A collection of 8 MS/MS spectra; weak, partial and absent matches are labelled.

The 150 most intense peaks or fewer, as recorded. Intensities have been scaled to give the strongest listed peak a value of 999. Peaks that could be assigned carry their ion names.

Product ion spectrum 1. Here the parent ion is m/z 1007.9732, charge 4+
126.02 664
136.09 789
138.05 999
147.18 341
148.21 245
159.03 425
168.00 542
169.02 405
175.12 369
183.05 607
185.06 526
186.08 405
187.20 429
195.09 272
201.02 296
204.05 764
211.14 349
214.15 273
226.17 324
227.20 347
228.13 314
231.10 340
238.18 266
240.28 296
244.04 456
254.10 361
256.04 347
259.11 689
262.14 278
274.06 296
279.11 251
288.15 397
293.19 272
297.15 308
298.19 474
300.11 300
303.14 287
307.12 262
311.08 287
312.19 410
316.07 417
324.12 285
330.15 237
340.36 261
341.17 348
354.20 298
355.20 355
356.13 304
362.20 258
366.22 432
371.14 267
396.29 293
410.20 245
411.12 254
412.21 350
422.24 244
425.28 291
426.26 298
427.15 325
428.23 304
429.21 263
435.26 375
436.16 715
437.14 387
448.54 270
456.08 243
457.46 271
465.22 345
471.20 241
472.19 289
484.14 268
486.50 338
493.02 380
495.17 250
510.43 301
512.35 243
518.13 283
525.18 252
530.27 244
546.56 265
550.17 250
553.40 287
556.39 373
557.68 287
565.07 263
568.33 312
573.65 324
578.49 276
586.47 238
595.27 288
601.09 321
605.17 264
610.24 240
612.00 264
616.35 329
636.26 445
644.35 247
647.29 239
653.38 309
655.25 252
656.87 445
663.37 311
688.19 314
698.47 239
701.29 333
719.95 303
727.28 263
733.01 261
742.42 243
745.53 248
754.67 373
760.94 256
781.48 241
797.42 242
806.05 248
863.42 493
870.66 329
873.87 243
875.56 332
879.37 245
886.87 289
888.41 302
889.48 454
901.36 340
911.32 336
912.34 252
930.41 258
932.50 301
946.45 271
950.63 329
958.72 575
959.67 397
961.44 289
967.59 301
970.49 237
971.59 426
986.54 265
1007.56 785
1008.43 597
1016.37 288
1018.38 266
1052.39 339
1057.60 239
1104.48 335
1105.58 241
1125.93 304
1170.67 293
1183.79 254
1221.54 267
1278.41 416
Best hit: not identified

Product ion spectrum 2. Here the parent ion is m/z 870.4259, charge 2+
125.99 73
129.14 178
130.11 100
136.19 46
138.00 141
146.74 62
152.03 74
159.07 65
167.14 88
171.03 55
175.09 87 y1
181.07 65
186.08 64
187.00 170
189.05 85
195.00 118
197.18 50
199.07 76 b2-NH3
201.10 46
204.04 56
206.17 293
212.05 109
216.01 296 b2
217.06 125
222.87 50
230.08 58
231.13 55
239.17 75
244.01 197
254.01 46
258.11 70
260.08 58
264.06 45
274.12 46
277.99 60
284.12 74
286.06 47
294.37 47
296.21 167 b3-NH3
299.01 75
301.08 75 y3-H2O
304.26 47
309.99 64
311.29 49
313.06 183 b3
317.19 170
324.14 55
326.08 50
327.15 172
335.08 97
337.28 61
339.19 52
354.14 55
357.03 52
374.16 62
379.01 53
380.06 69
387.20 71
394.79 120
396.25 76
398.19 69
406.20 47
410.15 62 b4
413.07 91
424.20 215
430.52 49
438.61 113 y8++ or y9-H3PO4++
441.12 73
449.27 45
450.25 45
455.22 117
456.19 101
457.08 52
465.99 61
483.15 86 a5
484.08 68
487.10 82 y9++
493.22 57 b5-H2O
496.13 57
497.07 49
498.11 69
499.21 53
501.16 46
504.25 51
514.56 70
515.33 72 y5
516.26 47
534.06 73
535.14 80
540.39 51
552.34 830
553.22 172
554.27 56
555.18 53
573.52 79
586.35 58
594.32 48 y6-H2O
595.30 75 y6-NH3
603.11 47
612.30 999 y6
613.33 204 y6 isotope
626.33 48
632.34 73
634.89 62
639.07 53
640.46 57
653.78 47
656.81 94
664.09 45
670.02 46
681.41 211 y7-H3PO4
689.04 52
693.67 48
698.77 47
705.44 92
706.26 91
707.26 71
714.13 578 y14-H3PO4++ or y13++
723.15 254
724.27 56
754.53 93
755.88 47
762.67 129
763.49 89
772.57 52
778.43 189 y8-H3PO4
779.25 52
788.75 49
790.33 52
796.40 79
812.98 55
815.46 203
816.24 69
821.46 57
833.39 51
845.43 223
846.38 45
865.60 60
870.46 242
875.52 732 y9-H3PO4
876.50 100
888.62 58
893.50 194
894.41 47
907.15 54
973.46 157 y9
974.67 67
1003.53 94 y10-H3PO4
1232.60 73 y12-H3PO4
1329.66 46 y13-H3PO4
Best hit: TNPPTQKPPS(ph)PPVSGR
Reliability: 98%
Could also be: nothing close
Modifications: phosphorylation on S10; Formula: C72H119N22O26P; Monoisotopic mass: 1738.8403 Da; Bonds covered: 7 of 15; Species: Mus musculus

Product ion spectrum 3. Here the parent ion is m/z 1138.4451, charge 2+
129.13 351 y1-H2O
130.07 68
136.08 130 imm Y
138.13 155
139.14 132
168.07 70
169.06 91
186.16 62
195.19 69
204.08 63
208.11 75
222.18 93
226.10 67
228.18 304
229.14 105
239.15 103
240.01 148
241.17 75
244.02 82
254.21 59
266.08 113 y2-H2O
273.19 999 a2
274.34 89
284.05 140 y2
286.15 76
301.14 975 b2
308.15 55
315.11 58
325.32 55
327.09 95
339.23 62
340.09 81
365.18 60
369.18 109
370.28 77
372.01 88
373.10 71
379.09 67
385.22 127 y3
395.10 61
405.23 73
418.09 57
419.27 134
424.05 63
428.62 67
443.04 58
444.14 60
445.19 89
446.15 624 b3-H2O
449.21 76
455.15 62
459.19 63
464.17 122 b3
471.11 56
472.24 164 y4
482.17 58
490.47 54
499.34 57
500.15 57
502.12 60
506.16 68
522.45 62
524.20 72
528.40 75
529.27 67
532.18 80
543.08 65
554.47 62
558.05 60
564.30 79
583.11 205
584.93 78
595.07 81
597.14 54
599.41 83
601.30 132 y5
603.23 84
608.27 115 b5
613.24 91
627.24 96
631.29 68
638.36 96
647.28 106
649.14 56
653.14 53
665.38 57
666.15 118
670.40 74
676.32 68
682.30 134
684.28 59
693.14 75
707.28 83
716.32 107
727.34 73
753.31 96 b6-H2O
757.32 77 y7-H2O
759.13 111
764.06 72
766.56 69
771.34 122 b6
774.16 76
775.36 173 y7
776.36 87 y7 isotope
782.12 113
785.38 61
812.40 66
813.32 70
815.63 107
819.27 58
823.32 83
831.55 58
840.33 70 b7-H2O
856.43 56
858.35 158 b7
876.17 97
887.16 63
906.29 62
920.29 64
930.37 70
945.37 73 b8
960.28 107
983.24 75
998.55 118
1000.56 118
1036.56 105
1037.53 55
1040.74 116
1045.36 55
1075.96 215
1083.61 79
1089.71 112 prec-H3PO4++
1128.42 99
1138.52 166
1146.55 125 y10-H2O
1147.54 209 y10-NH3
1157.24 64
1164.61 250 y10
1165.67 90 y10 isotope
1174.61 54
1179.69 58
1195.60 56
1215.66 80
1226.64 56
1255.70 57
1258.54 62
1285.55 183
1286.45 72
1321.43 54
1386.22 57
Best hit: HYYSGYSSS(ph)PEYSSESTHK
Reliability: 95%
Could also be: nothing close
Modifications: phosphorylation on S9; Formula: C96H131N24O39P; Monoisotopic mass: 2274.8743 Da; Bonds covered: 12 of 18; Species: Mus musculus

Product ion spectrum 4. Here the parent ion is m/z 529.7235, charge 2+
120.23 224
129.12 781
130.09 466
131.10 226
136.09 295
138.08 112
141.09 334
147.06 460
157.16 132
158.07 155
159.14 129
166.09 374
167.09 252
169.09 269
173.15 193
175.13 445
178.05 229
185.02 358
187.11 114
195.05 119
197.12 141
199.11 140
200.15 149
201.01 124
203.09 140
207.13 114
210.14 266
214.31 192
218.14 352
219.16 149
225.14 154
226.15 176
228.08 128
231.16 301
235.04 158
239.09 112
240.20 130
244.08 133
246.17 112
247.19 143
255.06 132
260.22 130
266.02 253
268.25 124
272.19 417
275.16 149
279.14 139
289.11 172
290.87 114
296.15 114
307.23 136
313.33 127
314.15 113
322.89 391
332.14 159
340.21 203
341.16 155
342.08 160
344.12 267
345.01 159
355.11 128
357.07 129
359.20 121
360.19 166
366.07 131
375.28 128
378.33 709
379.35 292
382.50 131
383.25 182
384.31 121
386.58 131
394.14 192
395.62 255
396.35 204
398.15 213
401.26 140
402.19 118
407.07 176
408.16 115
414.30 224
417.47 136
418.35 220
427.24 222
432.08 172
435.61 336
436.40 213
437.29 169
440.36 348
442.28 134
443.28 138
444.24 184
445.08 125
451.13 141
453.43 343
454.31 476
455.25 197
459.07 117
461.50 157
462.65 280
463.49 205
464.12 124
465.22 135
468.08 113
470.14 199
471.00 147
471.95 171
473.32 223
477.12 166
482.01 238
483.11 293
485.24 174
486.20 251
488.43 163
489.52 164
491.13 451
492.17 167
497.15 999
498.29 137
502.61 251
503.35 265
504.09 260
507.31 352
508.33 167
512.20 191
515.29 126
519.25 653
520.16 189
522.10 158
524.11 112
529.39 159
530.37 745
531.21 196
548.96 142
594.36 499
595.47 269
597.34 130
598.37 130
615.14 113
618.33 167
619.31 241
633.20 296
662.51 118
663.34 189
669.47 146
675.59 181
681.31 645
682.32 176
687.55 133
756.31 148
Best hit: no confident match

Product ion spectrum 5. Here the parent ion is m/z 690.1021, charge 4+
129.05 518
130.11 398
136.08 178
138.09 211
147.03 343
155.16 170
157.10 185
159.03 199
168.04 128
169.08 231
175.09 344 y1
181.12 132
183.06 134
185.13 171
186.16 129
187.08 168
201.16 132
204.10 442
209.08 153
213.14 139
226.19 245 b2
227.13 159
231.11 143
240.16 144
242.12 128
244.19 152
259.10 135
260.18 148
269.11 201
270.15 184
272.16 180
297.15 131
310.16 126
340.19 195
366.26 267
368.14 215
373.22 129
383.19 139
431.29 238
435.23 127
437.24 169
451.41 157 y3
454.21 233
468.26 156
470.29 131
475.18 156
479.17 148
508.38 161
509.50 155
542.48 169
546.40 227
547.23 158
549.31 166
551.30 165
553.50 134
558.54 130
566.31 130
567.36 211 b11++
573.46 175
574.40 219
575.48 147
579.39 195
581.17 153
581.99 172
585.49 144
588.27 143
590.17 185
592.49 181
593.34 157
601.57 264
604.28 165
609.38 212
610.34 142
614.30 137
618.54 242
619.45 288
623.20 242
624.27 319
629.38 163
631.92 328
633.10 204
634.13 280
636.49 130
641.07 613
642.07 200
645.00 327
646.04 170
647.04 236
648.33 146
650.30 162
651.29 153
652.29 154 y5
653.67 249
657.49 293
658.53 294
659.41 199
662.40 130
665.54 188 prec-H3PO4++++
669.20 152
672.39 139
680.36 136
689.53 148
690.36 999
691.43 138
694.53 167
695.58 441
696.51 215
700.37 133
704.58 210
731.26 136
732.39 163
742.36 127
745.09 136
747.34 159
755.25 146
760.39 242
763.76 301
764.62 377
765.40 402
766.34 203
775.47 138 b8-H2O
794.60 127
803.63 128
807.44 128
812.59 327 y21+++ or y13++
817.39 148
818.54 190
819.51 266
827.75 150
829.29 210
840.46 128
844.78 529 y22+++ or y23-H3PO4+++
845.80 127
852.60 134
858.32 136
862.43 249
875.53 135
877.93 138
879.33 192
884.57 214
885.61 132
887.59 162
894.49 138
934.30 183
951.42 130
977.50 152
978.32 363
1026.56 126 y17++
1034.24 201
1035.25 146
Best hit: KPPGNVISVIQHTNS(ph)LSRPNSFER
Reliability: 30%
Could also be: KPPGNVIS(ph)VIQHTNSLSRPNSFER - 20%; KPPGNVISVIQHTNSLSRPNS(ph)FER - 20%; KPPGNVISVIQHT(ph)NSLSRPNSFER - 15%
Species: Mus musculus

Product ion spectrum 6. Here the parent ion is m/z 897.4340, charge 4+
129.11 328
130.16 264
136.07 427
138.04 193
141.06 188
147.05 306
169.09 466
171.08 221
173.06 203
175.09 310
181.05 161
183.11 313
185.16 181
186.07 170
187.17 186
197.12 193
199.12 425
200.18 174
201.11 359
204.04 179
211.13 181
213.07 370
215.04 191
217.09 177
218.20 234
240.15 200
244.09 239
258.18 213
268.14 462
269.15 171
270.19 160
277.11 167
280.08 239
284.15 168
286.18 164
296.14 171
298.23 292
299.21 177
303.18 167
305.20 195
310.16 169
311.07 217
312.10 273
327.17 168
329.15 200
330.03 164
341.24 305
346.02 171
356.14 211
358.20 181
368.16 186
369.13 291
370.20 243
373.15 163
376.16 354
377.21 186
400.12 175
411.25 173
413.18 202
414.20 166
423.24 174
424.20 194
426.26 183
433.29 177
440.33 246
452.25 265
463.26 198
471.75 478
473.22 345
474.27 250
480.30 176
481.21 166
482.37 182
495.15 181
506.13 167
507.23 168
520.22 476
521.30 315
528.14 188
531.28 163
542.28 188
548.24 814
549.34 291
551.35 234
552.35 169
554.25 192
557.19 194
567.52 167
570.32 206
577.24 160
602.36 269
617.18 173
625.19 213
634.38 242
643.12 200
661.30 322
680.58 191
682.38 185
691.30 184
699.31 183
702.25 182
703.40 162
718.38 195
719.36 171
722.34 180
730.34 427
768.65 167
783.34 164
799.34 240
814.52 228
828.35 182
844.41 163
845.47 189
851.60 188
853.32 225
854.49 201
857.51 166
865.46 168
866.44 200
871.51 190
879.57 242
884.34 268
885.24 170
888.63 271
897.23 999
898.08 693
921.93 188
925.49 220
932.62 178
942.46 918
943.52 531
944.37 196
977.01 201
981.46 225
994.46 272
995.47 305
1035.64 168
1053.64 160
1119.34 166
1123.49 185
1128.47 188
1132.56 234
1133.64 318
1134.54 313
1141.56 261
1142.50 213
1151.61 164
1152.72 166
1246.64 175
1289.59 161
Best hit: unassigned

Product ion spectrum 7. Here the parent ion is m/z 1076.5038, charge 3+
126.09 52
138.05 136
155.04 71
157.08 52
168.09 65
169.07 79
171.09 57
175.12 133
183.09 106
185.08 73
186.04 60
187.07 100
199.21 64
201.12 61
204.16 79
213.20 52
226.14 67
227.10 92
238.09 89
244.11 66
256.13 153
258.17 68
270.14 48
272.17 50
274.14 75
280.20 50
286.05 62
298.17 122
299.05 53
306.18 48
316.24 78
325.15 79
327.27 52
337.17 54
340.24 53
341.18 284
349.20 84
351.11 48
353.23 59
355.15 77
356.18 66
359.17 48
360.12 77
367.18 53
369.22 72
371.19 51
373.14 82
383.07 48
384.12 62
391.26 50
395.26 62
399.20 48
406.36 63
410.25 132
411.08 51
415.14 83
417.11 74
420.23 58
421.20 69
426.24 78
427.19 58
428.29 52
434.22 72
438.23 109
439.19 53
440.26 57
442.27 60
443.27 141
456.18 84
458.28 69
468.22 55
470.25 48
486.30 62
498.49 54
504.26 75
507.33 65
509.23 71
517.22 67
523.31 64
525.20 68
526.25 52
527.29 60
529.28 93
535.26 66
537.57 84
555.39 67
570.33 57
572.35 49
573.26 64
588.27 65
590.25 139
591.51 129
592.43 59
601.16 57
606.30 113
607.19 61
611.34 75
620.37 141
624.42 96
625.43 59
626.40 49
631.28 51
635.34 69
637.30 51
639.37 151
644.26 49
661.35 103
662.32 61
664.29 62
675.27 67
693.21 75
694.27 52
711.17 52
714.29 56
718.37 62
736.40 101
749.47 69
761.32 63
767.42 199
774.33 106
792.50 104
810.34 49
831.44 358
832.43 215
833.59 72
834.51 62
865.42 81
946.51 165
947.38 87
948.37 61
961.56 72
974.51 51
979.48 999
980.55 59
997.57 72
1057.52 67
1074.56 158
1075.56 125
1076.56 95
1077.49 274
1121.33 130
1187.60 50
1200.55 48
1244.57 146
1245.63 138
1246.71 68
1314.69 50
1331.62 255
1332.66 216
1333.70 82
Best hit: no confident match

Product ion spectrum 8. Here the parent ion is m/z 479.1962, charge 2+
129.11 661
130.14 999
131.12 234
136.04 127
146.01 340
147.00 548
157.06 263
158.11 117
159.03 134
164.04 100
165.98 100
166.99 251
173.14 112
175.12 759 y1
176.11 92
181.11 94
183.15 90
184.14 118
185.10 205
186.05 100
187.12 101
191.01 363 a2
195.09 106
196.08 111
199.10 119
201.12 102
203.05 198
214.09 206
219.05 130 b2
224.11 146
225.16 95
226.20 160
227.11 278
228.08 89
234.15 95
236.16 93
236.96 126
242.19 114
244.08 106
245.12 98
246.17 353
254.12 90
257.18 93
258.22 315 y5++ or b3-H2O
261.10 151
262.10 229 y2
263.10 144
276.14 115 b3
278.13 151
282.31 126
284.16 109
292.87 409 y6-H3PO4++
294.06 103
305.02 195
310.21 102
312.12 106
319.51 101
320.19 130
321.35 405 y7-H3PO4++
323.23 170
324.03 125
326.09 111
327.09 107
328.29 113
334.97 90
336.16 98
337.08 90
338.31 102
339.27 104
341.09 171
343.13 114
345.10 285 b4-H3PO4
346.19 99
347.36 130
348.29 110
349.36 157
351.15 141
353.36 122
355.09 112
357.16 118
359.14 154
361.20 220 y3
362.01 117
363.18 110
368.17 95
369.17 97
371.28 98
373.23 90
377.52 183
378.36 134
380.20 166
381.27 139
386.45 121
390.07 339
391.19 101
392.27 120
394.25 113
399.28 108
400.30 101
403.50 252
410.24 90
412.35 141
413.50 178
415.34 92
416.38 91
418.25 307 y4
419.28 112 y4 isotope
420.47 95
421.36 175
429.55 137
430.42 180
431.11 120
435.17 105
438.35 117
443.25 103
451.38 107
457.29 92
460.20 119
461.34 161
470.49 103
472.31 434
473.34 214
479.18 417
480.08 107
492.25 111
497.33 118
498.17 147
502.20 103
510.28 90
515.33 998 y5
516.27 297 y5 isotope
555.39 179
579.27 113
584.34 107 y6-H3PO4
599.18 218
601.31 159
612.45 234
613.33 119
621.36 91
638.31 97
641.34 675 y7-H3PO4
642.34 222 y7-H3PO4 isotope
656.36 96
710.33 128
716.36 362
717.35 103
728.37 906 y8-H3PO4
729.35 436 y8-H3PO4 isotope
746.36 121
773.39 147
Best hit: MSGS(ph)PGVSR
Reliability: 99%
Could also be: nothing close
Modifications: phosphorylation on S4; Formula: C34H61N12O16PS; Monoisotopic mass: 956.3787 Da; Bonds covered: 7 of 8; Species: Mus musculus

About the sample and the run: Species sampled: Mus musculus. Data were collected on Orbitrap Fusion Lumos. Fragment masses are of low resolution, good to about 0.5 m/z.